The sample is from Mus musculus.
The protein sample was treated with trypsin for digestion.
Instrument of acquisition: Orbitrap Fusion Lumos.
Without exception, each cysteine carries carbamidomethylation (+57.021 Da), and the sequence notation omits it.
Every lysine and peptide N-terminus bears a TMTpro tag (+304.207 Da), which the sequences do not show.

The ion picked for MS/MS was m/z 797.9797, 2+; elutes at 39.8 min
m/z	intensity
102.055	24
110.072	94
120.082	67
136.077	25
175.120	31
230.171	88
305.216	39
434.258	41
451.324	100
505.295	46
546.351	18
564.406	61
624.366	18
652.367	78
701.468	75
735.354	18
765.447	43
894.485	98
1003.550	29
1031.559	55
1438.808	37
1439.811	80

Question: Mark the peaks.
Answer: 102.055 is imm E | 110.072 is imm H | 120.082 is imm F | 305.216 is tag ion | 434.258 is b1 | 451.324 is y1 | 505.295 is b2 | 564.406 is y2 | 624.366 is a3 | 652.367 is b3 | 701.468 is y3 | 765.447 is b4 | 894.485 is b5 | 1031.559 is b6

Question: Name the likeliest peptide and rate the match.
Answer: EAFLEHLK - 0.99

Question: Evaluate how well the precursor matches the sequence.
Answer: We calculate m/z 797.9761, so the error is +4.6 ppm.